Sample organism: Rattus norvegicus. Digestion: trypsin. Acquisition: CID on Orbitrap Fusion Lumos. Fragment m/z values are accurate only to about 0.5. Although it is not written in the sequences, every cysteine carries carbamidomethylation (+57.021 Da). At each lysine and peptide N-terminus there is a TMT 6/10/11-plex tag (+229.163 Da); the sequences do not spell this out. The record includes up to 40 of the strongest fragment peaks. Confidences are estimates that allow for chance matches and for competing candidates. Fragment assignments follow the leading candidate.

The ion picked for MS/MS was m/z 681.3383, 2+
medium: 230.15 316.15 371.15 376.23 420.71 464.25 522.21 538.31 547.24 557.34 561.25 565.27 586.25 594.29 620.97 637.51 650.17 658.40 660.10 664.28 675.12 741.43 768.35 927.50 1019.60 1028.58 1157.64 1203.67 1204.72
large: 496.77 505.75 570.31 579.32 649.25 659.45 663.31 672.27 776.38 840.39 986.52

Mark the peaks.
{"y4": 522.21, "y6 +M(+15.99)V": 768.35, "b3 +HNI": 594.29, "b4 +M(+15.99)": 741.43, "b5 +V": 840.39, "b5^2+": 420.71, "b6 +S": 927.50, "b7 +T": 1028.58, "b8 +E": 1157.64, "b8^2+": 579.32, "y2-H2O": 316.15, "b2-NH3": 464.25, "b8-H2O^2+": 570.31, "precursor-H2O^2+": 672.27}

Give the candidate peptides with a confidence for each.
HNIM(+15.99)VSTEW - confident

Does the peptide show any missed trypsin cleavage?
Zero.

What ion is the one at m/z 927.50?
The peak at m/z 927.50 is assigned to b6, which represents the first 6 residues (HNIMVS), charge 1+.